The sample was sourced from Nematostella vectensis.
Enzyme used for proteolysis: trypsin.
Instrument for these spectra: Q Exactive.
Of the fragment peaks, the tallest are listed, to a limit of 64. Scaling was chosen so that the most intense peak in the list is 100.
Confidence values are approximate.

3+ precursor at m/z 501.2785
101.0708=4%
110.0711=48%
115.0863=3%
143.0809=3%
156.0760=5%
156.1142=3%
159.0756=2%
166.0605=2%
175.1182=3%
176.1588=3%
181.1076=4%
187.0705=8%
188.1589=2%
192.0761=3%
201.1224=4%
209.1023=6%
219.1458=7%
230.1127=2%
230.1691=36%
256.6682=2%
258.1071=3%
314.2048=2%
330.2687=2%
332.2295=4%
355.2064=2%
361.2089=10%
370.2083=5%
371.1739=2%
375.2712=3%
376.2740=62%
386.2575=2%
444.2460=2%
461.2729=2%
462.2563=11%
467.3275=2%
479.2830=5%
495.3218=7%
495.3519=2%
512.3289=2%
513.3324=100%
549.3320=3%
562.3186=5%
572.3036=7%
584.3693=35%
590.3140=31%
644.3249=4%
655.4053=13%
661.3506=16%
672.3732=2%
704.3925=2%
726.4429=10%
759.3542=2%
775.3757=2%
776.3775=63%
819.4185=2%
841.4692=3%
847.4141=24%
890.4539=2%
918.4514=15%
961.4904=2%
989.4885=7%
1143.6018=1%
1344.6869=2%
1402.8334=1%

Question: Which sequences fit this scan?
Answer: [TMT6plex]-MTQADAAAHK[TMT6plex] [99%]

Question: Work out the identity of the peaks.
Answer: 513.3324 = y2, 776.3775 = b5, 376.2740 = y1, 110.0711 = H immonium, 230.1691 = whole tag, 584.3693 = y3, 590.3140 = b3, 847.4141 = b6, 661.3506 = b4, 918.4514 = b7, 655.4053 = y4, 462.2563 = b2, 726.4429 = y5, 361.2089 = b1, 187.0705 = int AD, 572.3036 = b3-H2O, 989.4885 = b8, 495.3218 = y2-H2O, 209.1023 = int AH, 562.3186 = a3, 644.3249 = b4-NH3, 181.1076 = int AH-CO, 101.0708 = Q immonium, 143.0809 = int AA, 258.1071 = int ADA, 115.0863 = int AA-CO, 841.4692 = y6, 444.2460 = b2-H2O, 890.4539 = a7, 819.4185 = a6, 159.0756 = int AD-CO, 230.1127 = int TQ, 961.4904 = a8, 759.3542 = b5-NH3